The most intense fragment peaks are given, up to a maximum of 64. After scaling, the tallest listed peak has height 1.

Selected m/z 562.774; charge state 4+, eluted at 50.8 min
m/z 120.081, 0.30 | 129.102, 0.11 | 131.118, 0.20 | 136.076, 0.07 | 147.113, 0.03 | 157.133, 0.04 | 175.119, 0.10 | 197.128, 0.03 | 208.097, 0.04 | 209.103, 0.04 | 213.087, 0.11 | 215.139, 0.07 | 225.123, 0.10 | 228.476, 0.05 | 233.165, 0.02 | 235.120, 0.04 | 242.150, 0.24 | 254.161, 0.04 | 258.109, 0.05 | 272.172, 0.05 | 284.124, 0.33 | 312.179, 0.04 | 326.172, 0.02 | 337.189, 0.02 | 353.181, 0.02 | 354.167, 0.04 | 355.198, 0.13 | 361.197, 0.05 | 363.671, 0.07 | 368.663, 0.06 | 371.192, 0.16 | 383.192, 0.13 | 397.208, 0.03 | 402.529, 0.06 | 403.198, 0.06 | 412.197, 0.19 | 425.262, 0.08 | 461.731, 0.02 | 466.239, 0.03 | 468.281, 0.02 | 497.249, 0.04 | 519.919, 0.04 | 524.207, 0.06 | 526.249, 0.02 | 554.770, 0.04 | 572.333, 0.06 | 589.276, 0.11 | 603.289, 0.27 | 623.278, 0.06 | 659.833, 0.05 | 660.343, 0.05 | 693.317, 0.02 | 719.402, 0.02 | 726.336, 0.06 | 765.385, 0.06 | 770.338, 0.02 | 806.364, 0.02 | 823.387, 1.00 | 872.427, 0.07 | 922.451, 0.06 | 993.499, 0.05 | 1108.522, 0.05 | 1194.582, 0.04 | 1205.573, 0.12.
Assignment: HAGEEVFTSKEEANFFIHR [0.90]
Modified residues: none
Chemical formula: C101H146N28O31
Monoisotopic mass: 2247.0709 Da
Backbone bonds with an ion: 9 of 18
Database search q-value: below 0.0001
Protein match: Transmembrane gamma-carboxyglutamic acid protein 4 (PRRG4, Q9BZD6)
Location: 30-48
Taxon: Homo sapiens
Order not shown by the fragments: H1-A2, G3-E5, T8-N14
Matched peaks: imm F (120.081) | y1 (175.119) | b2 (209.103) | y2 (312.179) | y3 (425.262) | b5 (524.207) | y4 (572.333) | b6 (623.278) | y5 (719.402) | b7 (770.338)

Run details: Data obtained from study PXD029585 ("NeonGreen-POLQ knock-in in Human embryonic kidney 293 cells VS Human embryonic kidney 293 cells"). The biological material was derived from Homo sapiens. The sample: strain: HEK-293T; material: nuclear extract; extract: mNeonGreen-Trap immunoprecipitation. Enzymatic digestion was performed using trypsin. How were the spectra acquired? On Orbitrap Exploris 480, using HCD.